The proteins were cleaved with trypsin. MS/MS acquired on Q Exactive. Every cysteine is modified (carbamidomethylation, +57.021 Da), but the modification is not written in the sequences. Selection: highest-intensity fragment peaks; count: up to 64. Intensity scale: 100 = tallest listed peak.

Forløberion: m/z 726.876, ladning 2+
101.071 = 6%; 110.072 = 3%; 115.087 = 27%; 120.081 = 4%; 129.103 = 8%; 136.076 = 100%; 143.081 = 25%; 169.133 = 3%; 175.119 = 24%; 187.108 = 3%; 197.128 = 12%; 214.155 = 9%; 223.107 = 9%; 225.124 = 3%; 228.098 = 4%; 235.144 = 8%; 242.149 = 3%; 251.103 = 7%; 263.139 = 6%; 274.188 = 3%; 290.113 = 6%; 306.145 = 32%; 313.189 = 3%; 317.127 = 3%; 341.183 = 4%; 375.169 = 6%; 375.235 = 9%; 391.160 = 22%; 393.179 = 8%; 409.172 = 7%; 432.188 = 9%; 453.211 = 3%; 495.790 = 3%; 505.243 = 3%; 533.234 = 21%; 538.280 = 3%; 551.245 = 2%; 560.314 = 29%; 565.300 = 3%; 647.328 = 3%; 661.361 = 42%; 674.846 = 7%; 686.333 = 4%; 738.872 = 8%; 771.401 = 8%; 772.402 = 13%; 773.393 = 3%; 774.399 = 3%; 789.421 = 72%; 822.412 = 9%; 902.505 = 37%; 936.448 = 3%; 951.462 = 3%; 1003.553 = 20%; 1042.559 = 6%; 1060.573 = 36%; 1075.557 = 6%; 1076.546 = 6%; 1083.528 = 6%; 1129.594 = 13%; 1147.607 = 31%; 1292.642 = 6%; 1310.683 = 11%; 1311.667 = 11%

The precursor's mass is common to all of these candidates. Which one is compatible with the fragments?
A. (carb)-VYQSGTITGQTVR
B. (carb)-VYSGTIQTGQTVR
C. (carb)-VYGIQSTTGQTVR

B = (carb)-VYSGTIQTGQTVR.

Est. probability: 0.90
Ion assignments: {"101.071": "imm. Q", "115.087": "a1", "136.076": "imm. Y", "143.081": "b1", "175.119": "y1", "214.155": "int IQ-CO", "223.107": "int YS-CO", "242.149": "int IQ", "251.103": "int YS", "274.188": "y2", "306.145": "b2", "375.169": "b3-H2O", "375.235": "y3", "393.179": "b3", "409.172": "int YSGT", "432.188": "b4-H2O", "533.234": "b5-H2O", "551.245": "b5", "560.314": "y5", "565.300": "y11-H2O 2+", "647.328": "y12-NH3 2+", "661.361": "y6", "772.402": "y7-NH3", "789.421": "y7", "902.505": "y8", "1003.553": "y9", "1042.559": "y10-H2O", "1060.573": "y10", "1129.594": "y11-H2O", "1147.607": "y11"}